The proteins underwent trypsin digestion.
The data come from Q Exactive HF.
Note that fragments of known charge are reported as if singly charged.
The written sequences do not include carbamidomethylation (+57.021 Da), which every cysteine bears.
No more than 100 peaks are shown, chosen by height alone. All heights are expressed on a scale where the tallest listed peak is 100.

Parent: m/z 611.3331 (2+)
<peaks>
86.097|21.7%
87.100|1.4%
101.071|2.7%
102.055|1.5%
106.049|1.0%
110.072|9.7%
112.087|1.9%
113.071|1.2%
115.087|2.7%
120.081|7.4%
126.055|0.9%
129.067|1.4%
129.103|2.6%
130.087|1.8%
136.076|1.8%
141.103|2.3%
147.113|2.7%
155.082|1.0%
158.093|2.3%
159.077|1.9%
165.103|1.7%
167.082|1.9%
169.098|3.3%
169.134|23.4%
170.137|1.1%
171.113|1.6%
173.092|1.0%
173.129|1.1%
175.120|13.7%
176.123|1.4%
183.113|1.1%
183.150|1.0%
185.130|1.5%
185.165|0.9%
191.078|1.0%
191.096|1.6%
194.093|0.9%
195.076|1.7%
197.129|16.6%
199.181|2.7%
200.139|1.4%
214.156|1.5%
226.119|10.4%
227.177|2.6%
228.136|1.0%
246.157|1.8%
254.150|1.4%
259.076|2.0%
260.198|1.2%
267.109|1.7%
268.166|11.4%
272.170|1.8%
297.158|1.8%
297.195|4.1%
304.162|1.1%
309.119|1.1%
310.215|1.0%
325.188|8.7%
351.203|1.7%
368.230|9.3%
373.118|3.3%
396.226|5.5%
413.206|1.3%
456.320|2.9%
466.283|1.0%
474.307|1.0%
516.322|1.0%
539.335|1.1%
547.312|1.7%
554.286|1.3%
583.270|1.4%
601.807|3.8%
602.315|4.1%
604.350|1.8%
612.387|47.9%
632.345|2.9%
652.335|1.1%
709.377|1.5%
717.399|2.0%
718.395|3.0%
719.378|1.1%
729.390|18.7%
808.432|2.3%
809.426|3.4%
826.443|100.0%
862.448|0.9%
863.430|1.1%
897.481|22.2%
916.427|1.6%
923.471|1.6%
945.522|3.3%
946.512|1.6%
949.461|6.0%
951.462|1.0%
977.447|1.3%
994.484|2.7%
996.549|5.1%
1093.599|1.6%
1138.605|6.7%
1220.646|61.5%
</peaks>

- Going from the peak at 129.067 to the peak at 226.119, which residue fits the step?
  Measured gap 97.052 versus residue mass 97.053: a match to proline (P).

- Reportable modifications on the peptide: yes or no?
  Nope.

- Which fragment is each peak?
  175.120: y1 +R, 304.162: y2 +E, 632.345: y6, 729.390: y7 +P, 826.443: y8 +P, 897.481: y9 +A, 996.549: y10 +V, 1093.599: y11 +P, 547.312: y11++, 129.067: b2 +GA, 226.119: b3 +P, 325.188: b4 +V, 396.226: b5 +A, 158.093: y1-NH3, 808.432: y8-H2O, 809.426: y8-NH3, 101.071: a2, 297.195: a4, 368.230: a5, 141.103: AP-CO internal, 155.082: PG internal, 159.077: GT internal, 169.098: AP internal, 169.134: PV-CO internal, 171.113: VA internal, 197.129: PV internal, 268.166: APV internal, 86.097: immonium L/I, 102.055: immonium E, 112.087: immonium R-NH3, 87.100: immonium L/I isotope, 170.137: PV-CO internal isotope, 176.123: y1 isotope

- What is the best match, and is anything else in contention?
  * GAPVAPPGTLGER (confident, 99%)

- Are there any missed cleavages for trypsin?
  Zero missed sites.

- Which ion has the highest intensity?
  m/z 826.443 is labelled y8, which refers to the last 8 residues (PPGTLGER), charge 1+.